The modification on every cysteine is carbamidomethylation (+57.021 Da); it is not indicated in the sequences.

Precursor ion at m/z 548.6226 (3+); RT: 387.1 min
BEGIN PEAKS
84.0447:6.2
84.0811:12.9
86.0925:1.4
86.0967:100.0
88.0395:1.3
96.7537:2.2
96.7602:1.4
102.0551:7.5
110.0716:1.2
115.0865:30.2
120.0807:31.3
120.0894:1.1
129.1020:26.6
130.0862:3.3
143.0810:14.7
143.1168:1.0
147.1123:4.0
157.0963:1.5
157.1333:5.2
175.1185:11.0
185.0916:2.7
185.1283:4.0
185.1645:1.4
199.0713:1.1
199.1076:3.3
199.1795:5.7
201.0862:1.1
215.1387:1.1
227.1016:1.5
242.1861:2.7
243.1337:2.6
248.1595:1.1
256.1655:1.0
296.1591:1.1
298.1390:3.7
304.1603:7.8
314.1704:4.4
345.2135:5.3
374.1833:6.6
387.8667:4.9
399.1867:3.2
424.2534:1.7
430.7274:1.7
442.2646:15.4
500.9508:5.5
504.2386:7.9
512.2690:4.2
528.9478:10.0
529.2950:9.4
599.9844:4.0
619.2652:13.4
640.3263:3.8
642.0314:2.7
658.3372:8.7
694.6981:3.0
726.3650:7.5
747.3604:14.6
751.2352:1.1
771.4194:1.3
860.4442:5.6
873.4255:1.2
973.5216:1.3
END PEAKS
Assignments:
- y1, 147.1123
- y2, 248.1595
- y3, 345.2135
- y4, 442.2646
- y5, 529.2950
- y6, 658.3372
- y7, 771.4194
- b2, 199.1076
- b4, 399.1867
- b5, 512.2690
- b7, 726.3650
- b8, 873.4255
- y1-H2O, 129.1020
- y1-NH3, 130.0862
- y4-H2O, 424.2534
- y6-H2O, 640.3263
- SP-CO internal, 157.0963
- AL-CO internal, 157.1333
- SP internal, 185.0916
- AL internal, 185.1283
- EA internal, 201.0862
- LE-CO internal, 215.1387
- PE internal, 227.1016
- LE internal, 243.1337
- PPT internal, 296.1591
- PEA internal, 298.1390
- EAL internal, 314.1704
- immonium E-H2O, 84.0447
- immonium K-NH3, 84.0811
- immonium L/I, 86.0967
- immonium D, 88.0395
- immonium E, 102.0551
- immonium F, 120.0807
ID: TPEALVDFLESPPTK
Certainty: 99%
Close rivals: nothing close
Molecular formula: C75H118N16O25
Theoretical neutral mass: 1642.8454 Da
Explained intensity: 63%
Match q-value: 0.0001
Protein: Thioredoxin domain-containing protein (TRIADDRAFT_53799, B3RQ72)
Position in protein: 722-736
Precursor neutral mass: 1642.846 Da
Order not shown by the fragments: T1-P2, E3-A4, V6-D7

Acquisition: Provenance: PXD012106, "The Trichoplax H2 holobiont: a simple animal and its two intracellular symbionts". The origin of the sample is Trichoplax sp. H2. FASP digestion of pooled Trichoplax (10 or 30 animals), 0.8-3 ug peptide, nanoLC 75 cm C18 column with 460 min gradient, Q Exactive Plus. Sample details: material: whole animals. Cleaved with trypsin. The experiment used HCD for fragmentation.